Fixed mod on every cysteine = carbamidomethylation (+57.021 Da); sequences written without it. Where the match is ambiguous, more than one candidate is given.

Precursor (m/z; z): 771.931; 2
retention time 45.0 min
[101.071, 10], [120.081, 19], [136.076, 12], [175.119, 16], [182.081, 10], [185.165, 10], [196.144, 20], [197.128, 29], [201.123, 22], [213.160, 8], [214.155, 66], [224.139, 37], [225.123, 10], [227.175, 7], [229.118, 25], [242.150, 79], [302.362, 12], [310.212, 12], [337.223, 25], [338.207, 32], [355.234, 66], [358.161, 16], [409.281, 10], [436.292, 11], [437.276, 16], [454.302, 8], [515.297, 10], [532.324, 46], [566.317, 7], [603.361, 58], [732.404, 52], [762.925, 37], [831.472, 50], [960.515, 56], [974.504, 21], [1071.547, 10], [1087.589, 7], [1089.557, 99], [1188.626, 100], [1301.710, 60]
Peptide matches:
1) QLIVEEVEAPLFR (firm)
Molecular formula: C71H115N17O21
Theoretical neutral mass: 1541.8453 Da
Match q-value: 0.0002
Observed mass: 1541.847 Da
Specificity: one end was not made by the enzyme
Fragment annotation: 175.119 = y1, 532.324 = y4, 603.361 = y5, 732.404 = y6, 831.472 = y7, 960.515 = y8, 1089.557 = y9, 1188.626 = y10, 1301.710 = y11, 242.150 = b2, 355.234 = b3, 454.302 = b4, 515.297 = y4-NH3, 1071.547 = y9-H2O, 224.139 = b2-H2O, 225.123 = b2-NH3, 337.223 = b3-H2O, 338.207 = b3-NH3, 436.292 = b4-H2O, 437.276 = b4-NH3, 566.317 = b5-NH3, 101.071 = a1, 214.155 = a2, 762.925 = precursor-H2O(2+), 185.165 = int. IV-CO, 201.123 = int. VE-CO, 213.160 = int. IV, 227.175 = int. LI, 229.118 = int. VE, 358.161 = int. VEE, 120.081 = immonium F

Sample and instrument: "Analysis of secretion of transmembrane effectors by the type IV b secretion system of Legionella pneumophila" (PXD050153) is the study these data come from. Sample organism: Legionella pneumophila. Proteolysis was carried out with trypsin. Peptides were fragmented with HCD and the spectra were recorded on Q Exactive.